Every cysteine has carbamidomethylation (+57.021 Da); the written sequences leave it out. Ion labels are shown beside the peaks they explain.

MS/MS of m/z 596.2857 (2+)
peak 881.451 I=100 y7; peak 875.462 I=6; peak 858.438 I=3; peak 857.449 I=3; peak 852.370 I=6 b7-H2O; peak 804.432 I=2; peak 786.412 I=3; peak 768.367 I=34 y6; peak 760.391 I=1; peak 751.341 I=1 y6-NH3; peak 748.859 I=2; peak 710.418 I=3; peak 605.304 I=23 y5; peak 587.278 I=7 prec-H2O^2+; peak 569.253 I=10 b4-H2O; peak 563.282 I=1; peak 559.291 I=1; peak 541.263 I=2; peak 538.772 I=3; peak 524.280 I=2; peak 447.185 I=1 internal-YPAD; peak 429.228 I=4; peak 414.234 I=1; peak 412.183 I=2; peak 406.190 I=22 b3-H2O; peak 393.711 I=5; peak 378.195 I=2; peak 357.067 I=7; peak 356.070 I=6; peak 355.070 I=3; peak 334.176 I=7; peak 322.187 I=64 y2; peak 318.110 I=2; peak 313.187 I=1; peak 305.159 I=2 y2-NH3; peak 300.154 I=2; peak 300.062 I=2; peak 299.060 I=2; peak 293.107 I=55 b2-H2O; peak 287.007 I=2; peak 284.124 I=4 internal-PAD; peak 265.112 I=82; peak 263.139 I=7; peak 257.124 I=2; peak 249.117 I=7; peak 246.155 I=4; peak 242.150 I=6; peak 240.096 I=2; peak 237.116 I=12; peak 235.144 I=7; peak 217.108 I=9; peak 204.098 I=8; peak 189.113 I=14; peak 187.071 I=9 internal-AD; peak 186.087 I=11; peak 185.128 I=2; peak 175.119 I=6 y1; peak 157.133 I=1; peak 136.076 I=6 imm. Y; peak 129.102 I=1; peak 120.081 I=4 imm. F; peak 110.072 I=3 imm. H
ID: [+42.0106]-MHLYPADFR
Assignment confidence: secure, 99%
Alternative assignments: none in contention
Modifications: acetylation on the N-terminus | Molecular formula: C55H78N14O14S | Monoisotopic mass: 1190.5543 Da | Source protein: Zinc finger protein 511 (ZNF511, Q8NB15) | Protein's organism: Homo sapiens | Order not fixed by the main ion series: M1-H2, P5-D7

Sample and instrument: The material is from Homo sapiens. Proteolytic enzyme: trypsin. Fragmentation was carried out by HCD.